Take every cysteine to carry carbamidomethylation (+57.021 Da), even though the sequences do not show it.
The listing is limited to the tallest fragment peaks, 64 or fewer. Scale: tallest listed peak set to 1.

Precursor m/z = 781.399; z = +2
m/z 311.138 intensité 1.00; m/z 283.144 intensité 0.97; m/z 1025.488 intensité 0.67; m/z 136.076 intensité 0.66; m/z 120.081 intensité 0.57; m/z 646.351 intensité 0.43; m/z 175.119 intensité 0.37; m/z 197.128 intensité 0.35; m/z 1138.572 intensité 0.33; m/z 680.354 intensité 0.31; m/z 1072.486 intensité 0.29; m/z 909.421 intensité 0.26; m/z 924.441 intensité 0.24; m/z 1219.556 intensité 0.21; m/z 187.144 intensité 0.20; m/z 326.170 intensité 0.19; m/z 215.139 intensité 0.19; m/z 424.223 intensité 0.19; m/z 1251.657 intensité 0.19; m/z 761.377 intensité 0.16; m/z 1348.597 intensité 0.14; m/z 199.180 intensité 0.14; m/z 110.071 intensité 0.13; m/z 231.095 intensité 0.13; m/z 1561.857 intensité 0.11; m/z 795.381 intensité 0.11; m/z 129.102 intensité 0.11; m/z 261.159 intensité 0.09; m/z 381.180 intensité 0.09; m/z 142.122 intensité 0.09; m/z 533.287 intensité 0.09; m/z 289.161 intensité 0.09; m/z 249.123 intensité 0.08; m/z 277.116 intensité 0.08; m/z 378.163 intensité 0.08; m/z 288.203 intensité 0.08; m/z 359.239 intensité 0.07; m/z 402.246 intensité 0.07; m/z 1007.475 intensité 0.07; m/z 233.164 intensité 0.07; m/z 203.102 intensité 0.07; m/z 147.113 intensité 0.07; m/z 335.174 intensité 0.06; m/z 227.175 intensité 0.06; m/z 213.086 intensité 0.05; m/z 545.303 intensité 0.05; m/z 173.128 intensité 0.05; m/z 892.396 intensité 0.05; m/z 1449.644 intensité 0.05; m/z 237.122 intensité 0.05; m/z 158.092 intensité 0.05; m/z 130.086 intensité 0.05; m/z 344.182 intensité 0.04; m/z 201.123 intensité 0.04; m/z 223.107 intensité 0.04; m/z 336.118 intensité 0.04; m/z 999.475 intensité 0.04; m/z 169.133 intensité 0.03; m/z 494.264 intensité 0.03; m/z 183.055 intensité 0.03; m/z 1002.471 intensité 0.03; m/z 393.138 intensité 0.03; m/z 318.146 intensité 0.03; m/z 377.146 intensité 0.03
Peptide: YFLITYDTGELAR
Assignment confidence: 0.98
Modifications: none
Calculated mass: 1560.7824 Da
Bonds covered: 9 of 12
Measured neutral mass: 1560.783 Da
Residues whose order the peaks leave open: Y1-F2, G9-E10, L11-A12
Peak assignments: 311.138 b2; 283.144 a2; 1025.488 y9; 136.076 immonium Y; 120.081 immonium F; 646.351 y6; 175.119 y1; 197.128 internal IT-H2O; 1138.572 y10; 924.441 y8; 187.144 internal IT-CO; 215.139 internal IT; 424.223 b3; 1251.657 y11; 761.377 y7; 199.180 internal LI-CO; 261.159 internal FL; 359.239 y3; 1007.475 y9-H2O; 233.164 internal FL-CO; 227.175 internal LI; 545.303 y5; 158.092 y1-NH3; 999.475 b8-H2O

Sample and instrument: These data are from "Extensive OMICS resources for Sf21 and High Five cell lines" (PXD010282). Organisms in this study: Spodoptera frugiperda and Trichoplusia ni. Recorded for this sample: strain: Sf21; material: cells; extract: tryptic peptides, high pH reversed-phase prefractionated; method: MaxQuant Andromeda peak list, HCD FTMS. The sample was digested using trypsin. Fragment peaks have been charge-reduced to 1+ wherever their charge could be determined.